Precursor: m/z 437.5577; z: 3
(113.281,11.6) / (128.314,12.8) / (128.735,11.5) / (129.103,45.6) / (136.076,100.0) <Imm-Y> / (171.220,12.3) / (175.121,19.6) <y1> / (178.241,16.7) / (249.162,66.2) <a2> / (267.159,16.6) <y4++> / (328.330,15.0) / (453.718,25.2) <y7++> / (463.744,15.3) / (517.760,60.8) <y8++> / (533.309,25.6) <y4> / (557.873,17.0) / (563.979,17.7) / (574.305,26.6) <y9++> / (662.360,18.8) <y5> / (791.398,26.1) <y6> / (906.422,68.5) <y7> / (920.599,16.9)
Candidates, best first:
1) YLKDEETKER [very high]
PTMs: none; Formula: C56H91N15O21; Monoisotopic mass: 1309.6514 Da; Matched intensity: 70%; Organism: Caenorhabditis elegans; Neutral mass: 1309.651 Da

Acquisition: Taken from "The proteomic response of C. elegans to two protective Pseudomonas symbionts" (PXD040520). The sample comes from Caenorhabditis elegans. Digested with trypsin. The instrument was Orbitrap Fusion Lumos, and the fragmentation method was HCD.